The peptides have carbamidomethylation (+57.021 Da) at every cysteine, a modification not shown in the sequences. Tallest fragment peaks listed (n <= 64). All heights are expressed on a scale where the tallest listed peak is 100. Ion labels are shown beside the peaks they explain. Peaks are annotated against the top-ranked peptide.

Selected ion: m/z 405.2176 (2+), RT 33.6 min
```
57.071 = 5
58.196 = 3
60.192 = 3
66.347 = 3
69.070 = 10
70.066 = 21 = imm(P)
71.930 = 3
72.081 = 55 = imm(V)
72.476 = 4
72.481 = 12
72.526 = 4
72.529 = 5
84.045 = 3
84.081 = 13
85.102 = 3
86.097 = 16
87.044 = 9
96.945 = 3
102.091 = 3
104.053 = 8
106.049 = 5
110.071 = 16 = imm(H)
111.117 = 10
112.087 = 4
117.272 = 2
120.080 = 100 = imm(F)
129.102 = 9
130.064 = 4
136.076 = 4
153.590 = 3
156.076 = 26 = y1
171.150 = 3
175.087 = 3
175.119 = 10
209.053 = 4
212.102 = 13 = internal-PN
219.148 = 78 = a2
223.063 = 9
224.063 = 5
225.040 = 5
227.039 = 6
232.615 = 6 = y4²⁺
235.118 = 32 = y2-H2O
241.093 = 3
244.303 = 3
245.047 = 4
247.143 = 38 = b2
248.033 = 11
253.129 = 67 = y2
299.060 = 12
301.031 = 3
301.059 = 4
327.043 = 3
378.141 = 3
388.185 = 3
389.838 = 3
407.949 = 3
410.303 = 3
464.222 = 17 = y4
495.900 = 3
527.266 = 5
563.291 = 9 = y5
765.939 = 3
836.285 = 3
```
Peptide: FVVPNPH (0.85)
Share of listed intensity explained: 64%; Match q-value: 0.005; Protein: RND efflux system, membrane fusion protein (NITMOv2_0024, A0A0K2G6A9); Position in protein: 283-289; Measured neutral mass: 808.421 Da

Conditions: Organism: Nitrospira moscoviensis. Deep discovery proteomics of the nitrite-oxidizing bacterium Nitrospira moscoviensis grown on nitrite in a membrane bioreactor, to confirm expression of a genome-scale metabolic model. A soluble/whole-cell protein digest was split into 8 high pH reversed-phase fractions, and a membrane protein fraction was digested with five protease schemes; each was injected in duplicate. Sample details: run type: fraction series; strain: M-1; genome: NZ_CP011801.1; material: cells; medium: NOB mineral salts medium with nitrite; setting: membrane bioreactor, steady state; extract: soluble protein fraction, high pH reversed-phase fractionated; fraction: high pH fraction 8. The enzyme used for digestion was trypsin. What were the spectra measured on? Q Exactive.